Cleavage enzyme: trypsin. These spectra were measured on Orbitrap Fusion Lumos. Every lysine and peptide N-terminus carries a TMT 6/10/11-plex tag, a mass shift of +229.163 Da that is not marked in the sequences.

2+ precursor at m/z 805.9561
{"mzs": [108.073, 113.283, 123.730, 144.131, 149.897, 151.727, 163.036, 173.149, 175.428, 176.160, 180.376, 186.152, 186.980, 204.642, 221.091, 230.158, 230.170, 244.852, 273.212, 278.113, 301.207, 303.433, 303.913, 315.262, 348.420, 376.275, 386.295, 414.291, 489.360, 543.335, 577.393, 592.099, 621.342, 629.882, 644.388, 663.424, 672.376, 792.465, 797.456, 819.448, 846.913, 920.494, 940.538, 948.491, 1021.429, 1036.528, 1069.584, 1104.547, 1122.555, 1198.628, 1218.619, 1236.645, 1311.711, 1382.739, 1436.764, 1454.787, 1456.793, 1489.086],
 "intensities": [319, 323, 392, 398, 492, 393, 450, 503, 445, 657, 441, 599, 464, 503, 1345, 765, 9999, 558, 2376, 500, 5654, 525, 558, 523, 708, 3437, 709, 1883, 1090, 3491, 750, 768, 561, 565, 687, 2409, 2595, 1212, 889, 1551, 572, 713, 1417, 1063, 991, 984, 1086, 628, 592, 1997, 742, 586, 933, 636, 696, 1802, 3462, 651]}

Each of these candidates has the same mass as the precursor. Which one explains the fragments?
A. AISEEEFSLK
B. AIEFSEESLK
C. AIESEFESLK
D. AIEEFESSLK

Best fit: D

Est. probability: 99%
Peak identities: 230.17 [tag ion] | 301.21 [b1] | 543.34 [b3] | 376.28 [y1] | 672.38 [b4] | 663.42 [y4] | 273.21 [a1] | 414.29 [b2] | 819.45 [b5] | 792.47 [y5] | 489.36 [y2] | 948.49 [b6] | 920.49 [a6] | 386.30 [a2] | 1104.55 [b8-H2O] | 1122.56 [b8]